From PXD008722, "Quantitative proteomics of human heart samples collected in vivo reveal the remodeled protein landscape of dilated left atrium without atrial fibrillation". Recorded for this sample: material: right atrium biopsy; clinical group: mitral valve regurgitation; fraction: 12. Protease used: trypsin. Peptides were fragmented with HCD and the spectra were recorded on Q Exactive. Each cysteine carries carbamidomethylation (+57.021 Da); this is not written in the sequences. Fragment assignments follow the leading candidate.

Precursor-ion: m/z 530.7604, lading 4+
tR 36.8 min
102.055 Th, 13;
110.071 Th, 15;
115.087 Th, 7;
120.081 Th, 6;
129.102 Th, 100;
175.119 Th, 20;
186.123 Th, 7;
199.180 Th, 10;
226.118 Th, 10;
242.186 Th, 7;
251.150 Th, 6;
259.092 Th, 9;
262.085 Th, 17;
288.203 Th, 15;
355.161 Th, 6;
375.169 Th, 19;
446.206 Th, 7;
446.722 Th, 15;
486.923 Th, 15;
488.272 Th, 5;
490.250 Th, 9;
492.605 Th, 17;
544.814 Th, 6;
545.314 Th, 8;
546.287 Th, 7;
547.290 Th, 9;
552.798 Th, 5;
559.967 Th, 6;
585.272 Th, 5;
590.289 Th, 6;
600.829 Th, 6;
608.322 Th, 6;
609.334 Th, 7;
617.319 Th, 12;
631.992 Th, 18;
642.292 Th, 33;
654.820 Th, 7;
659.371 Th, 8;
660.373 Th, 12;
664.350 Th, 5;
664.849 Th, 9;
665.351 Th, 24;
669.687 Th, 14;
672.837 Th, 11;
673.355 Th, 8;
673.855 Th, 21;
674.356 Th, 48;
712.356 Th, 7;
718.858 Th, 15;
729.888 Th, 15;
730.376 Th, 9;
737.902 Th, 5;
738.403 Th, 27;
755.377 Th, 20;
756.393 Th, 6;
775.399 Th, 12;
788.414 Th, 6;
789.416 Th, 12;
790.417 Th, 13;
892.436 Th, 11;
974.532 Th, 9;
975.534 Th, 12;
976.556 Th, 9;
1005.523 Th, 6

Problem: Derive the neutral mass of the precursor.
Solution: 2119.012 Da, calculated as (m/z − 1.00728) × 4.

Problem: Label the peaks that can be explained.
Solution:
- y6, 642.292
- y1, 175.119
- y7, 755.377
- b3, 375.169
- b2, 262.085
- y8²⁺, 446.722
- imm. H, 110.071
- y13³⁺, 486.923
- imm. E, 102.055
- y11²⁺, 617.319
- y8, 892.436
- y12-NH3²⁺, 672.837
- b4, 446.206
- int. EPQ, 355.161
- y9, 1005.523
- y5, 585.272
- y10²⁺, 552.798

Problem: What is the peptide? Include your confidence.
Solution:
  M[Oxidation]NLASEPQEVLHIGSAHN[Deamidated]R, 95%

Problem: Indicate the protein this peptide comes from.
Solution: PDZ and LIM domain protein 1 (PDLIM1, O00151), residues 104 to 122.